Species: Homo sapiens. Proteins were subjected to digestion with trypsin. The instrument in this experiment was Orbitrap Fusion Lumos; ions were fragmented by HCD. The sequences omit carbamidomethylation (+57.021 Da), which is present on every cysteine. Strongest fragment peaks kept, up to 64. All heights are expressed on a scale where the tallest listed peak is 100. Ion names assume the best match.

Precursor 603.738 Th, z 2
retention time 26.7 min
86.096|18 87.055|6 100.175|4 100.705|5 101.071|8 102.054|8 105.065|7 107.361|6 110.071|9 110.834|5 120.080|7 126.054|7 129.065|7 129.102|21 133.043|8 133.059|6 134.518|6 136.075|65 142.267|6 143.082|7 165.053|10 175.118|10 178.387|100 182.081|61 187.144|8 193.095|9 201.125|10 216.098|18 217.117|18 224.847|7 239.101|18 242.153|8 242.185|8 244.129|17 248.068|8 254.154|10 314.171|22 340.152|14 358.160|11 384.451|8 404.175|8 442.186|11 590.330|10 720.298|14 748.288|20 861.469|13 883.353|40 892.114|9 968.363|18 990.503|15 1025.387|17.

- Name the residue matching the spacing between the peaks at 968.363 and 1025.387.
  Observed difference: 57.024. Matching residue: glycine (G). Residue mass: 57.021.

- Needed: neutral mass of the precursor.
  With 1.00728 as the proton mass, (m/z − 1.00728) × 2 = 1205.461 Da.

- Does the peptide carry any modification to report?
  Modifications to report: none.

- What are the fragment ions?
  182.081	y1 +Y
239.101	y2 +G
248.068	b2 +SC
404.175	b3 +R
748.288	b6 +PSC
968.363	b8 +YG
1025.387	b9 +G
133.043	Imm-C(cam)
136.075	Imm-Y

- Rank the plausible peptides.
  SCRPSCYGGY, 99%

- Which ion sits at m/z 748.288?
  m/z 748.288 = b6; the first 6 residues (SCRPSC), charge 1+.